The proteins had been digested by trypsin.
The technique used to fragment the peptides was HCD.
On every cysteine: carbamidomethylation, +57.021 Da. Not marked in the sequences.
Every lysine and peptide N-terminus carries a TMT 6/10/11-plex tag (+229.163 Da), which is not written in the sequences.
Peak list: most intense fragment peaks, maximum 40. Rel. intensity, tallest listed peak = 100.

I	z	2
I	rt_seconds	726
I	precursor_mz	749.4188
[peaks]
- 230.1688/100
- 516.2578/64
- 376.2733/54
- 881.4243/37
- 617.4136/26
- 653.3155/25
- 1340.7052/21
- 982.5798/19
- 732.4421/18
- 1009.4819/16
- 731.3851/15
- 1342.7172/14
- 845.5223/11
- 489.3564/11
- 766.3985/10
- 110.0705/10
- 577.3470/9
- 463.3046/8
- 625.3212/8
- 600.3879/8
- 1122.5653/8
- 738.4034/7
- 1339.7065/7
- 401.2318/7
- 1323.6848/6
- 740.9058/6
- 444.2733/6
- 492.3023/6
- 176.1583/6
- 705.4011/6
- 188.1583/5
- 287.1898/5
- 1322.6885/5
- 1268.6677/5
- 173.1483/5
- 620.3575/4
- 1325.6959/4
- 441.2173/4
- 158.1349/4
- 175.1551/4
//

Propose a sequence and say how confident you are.
GNDHLDQLK - 99%

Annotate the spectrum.
376.2733 = y1 | 489.3564 = y2 | 617.4136 = y3 | 732.4421 = y4 | 845.5223 = y5 | 982.5798 = y6 | 287.1898 = b1 | 401.2318 = b2 | 516.2578 = b3 | 653.3155 = b4 | 766.3985 = b5 | 881.4243 = b6 | 441.2173 = b6++ | 1009.4819 = b7 | 1122.5653 = b8 | 600.3879 = y3-NH3 | 625.3212 = a4 | 738.4034 = a5 | 740.9058 = p-NH3++ | 110.0705 = imm H | 230.1688 = cleaved tag

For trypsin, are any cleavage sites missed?
It has none.